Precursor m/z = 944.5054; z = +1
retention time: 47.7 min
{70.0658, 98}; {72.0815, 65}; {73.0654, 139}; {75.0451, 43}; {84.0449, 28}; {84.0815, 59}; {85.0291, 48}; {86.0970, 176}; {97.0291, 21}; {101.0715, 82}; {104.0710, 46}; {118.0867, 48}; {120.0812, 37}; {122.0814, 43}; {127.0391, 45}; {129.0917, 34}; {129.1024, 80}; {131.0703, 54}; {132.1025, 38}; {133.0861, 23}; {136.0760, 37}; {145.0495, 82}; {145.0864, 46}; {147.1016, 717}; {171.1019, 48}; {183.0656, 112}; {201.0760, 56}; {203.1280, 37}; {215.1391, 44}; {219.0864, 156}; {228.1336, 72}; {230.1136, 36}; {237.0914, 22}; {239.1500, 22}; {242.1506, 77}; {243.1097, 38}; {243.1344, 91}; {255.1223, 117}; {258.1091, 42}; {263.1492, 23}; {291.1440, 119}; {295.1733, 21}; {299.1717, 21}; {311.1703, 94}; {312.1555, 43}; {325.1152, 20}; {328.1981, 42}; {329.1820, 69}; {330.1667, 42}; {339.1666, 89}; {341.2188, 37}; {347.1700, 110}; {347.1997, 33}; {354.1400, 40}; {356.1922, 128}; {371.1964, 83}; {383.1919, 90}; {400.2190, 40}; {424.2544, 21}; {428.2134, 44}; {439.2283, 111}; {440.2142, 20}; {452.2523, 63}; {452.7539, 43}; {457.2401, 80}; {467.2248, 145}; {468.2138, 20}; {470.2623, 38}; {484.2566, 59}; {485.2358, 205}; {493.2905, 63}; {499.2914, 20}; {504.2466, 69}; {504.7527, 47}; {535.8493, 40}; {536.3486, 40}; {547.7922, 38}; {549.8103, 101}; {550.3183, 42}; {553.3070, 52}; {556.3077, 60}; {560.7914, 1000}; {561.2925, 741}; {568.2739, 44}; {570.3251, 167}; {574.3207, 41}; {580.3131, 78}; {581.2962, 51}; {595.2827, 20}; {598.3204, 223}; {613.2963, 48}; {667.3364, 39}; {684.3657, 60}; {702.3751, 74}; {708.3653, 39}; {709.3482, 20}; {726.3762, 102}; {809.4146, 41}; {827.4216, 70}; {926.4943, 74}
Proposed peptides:
- IEQGGIQTV 99%
Precursor error: +0.7 ppm
Intensity explained: 30%
Cleavages seen: 7 of 8
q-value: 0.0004
Source protein: Programmed cell death 6-interacting protein (PDCD6IP, Q8WUM4)
Protein's organism: Homo sapiens
Precursor neutral mass: 943.498 Da
Order taken from the database: I1-E2
Peak annotations: y1 118.0867, y6 574.3207, y7 702.3751, b2 243.1344, b3 371.1964, b4 428.2134, b5 485.2358, b6 598.3204, b7 726.3762, b8 827.4216, y3-18 329.1820, y5-18 499.2914, y6-18 556.3077, y7-18 684.3657, b5-18 467.2248, b5-17 468.2138, b6-18 580.3131, b6-17 581.2962, b7-18 708.3653, b7-17 709.3482, b8-18 809.4146, a2 215.1391, a4 400.2190, a5 457.2401, a6 570.3251, prec-18 926.4943, internal-GGI 228.1336, internal-QGG 243.1097, internal-GIQ 299.1717, internal-QGGI 356.1922, V immonium 72.0815, E-18 immonium 84.0449, L/I immonium 86.0970, Q immonium 101.0715

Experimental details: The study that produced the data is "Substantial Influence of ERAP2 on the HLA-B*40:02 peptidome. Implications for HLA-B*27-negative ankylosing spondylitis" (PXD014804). The sample was taken from Homo sapiens. Experimental condition: strain: HMy2.C1R transfected with HLA-B*40:02; material: B lymphoblastoid cells; extract: HLA class I-bound peptides (W6/32 immunoaffinity, acid elution). No protease was added before measurement. Instrument: Q Exactive (fragmentation by HCD).